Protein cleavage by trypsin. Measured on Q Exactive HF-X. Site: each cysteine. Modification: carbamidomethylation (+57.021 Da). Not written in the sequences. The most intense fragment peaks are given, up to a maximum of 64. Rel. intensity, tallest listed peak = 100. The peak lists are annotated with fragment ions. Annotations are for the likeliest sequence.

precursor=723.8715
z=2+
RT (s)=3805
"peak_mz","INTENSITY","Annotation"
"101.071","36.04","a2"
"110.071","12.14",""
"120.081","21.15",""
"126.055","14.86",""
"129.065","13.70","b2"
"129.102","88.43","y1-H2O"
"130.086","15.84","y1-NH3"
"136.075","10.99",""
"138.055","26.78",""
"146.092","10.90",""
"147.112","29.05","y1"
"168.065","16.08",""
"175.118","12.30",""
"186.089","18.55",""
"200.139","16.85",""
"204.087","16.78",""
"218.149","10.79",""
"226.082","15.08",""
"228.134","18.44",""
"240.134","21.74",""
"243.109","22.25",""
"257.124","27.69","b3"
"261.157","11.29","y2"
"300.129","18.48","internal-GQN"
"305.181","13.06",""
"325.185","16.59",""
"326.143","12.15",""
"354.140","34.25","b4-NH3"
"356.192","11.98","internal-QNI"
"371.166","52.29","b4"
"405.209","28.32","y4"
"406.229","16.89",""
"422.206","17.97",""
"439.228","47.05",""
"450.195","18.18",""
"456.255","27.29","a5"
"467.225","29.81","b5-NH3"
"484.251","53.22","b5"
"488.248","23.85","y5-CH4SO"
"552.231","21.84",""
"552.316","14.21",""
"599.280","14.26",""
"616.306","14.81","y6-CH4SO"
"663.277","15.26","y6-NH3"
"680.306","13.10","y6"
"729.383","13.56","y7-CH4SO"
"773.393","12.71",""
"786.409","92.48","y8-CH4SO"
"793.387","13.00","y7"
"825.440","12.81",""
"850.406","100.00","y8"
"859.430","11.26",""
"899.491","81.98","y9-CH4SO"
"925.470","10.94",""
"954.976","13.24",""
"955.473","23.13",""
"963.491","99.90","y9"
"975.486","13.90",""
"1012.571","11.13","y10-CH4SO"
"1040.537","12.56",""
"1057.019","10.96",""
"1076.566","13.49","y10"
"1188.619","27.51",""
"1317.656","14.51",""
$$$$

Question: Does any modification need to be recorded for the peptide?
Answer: Yes, the following: oxidation on M10.

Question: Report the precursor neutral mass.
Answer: 1445.728 Da, where the mass equals 2 times (m/z − 1.00728).

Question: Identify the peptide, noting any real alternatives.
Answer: AGQNIIGLQM(ox)GSNK
Chance of being right: 99%

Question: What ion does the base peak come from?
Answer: m/z 850.406, ion y8, the last 8 residues (GLQMGSNK), charge 1+.

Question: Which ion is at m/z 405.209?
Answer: m/z 405.209 is identified as y4, representing the last 4 residues (GSNK), charge 1+.

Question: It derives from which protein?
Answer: Transgelin (DPMN_050046, A0A9D4CG07, Dreissena polymorpha), residues 162 to 175.

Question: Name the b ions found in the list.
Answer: b2, b3, b4 and b5.